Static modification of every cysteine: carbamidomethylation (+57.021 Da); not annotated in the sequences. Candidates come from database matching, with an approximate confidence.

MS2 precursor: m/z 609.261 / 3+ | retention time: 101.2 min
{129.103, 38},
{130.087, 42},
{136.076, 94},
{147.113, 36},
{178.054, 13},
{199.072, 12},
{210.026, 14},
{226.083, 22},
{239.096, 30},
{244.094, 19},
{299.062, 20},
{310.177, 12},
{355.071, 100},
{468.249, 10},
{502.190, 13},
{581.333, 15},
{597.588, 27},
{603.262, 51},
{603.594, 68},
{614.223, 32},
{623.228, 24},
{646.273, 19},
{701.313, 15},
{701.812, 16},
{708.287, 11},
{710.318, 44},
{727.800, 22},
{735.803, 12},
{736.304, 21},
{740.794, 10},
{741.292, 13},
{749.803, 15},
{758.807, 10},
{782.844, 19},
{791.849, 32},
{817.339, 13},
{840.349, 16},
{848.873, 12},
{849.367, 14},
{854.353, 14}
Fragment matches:
147.113: y1 +K
310.177: y2 +Y
468.249: y4 +GT
581.333: y5 +L
710.318: y13(2+)
791.849: y14(2+) +Y
848.873: y15(2+) +N
244.094: b2 +EN
129.103: y1-H2O
130.087: y1-NH3
701.313: y13-H2O(2+)
782.844: y14-H2O(2+)
226.083: b2-H2O
603.262: parent-H2O(3+)
603.594: parent-NH3(3+)
136.076: immonium Y
701.812: y13-H2O(2+) iso1
Likeliest peptide: ENYGAGQSWVDLGTYK with a calcium ion in place of two protons (+37.947 Da) (unlocalised)
Chance of being right: 90%
Observed mass: 1824.761 Da

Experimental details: Cleavage enzyme: trypsin. Run on Q Exactive.